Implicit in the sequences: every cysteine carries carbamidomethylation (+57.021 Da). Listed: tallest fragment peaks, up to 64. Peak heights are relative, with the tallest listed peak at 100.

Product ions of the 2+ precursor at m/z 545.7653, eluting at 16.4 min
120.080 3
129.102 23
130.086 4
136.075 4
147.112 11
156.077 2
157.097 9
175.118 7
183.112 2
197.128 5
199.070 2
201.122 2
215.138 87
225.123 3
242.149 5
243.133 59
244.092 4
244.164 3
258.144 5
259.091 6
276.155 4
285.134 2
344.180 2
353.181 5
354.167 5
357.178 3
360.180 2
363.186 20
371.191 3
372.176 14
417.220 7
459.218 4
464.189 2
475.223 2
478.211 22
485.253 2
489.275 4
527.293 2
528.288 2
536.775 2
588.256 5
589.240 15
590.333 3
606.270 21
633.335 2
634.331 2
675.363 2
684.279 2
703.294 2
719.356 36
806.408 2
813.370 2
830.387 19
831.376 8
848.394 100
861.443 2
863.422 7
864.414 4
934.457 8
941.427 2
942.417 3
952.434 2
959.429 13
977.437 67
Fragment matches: 147.112 [y(1) +K] | 276.155 [y(2) +E] | 363.186 [y(3) +S] | 478.211 [y(4) +D] | 606.270 [y(5) +Q] | 719.356 [y(6) +L] | 360.180 [y(6)++] | 848.394 [y(7) +E] | 977.437 [y(8) +E] | 243.133 [b(2) +IE] | 372.176 [b(3) +E] | 485.253 [b(4) +L] | 129.102 [y(1)-H2O] | 130.086 [y(1)-NH3] | 258.144 [y(2)-H2O] | 588.256 [y(5)-H2O] | 589.240 [y(5)-NH3] | 830.387 [y(7)-H2O] | 831.376 [y(7)-NH3] | 959.429 [y(8)-H2O] | 225.123 [b(2)-H2O] | 354.167 [b(3)-H2O] | 215.138 [a(2)] | 344.180 [a(3)] | 242.149 [int(LQ)] | 244.092 [int(QD)] | 259.091 [int(EE)] | 353.181 [int(ELQ-H2O)] | 371.191 [int(ELQ)]
ID: IEELQDSEK - confident
Error: -2.7 ppm
Intensity explained: 83%
Bond coverage: 8 of 8
Source protein: Chromatin-remodeling complex ATPase chain isw-1 (isw-1, P41877)
Protein's organism: Caenorhabditis elegans
Observed mass: 1089.516 Da
Order not shown by the fragments: none

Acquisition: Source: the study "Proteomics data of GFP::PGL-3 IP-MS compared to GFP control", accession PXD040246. The sample analysed here came from Caenorhabditis elegans. Sample conditions: material: embryos; treatment: heat stress (26 °C); extract: GFP-Trap immunoprecipitation. The protease here was trypsin. Instrument: Orbitrap Exploris 480; fragmentation: HCD.